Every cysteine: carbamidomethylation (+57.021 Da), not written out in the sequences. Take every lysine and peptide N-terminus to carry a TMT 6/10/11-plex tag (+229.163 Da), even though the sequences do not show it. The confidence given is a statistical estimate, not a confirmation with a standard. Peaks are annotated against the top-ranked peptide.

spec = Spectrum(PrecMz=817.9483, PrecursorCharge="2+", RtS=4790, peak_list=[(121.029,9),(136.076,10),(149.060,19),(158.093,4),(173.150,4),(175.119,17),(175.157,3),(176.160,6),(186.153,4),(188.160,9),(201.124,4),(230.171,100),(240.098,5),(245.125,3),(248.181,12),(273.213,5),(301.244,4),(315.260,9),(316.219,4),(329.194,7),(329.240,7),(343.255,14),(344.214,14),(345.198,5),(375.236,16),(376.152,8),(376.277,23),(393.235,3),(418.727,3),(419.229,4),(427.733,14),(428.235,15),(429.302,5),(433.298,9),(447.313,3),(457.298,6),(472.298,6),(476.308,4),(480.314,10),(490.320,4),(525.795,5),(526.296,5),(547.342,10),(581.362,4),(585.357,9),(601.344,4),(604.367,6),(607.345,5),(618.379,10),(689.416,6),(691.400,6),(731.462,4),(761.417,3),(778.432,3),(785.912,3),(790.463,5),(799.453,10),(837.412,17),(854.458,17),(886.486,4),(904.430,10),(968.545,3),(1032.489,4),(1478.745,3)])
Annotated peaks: 376.277 = y1 +K, 490.320 = y2 +N, 731.462 = y4 +QI, 343.255 = b1 +I, 472.298 = b2 +E, 601.344 = b3 +E, 904.430 = b6 +GMD, 1032.489 = b7 +Q, 315.260 = a1, 230.171 = cleaved tag
Match: IEEGMDQINK, probability 90%
Modifications: only the fixed ones | Calculated mass: 1633.8751 Da | Mass error: +4.2 ppm | Matched intensity: 31% | Bonds covered: 7 of 9 | Neutral mass: 1633.882 Da | Stretches of unproven order: G4-D6
Probably mixed in: LHTTGDLTM[+15.9949]DTDLTAANGK [z=3] - 433.298 = y2, 480.314 = b2, 547.342 = y3, 581.362 = b3, 618.379 = y4, 689.416 = y5, 790.463 = y6, 854.458 = b6

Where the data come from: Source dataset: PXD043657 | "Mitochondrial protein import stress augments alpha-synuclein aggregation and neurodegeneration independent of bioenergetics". The sample was taken from Mus musculus. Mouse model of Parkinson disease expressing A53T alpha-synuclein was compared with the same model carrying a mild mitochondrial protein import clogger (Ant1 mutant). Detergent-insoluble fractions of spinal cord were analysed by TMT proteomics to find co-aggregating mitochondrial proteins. The digesting enzyme was trypsin. What were the spectra measured on? Orbitrap Fusion Lumos.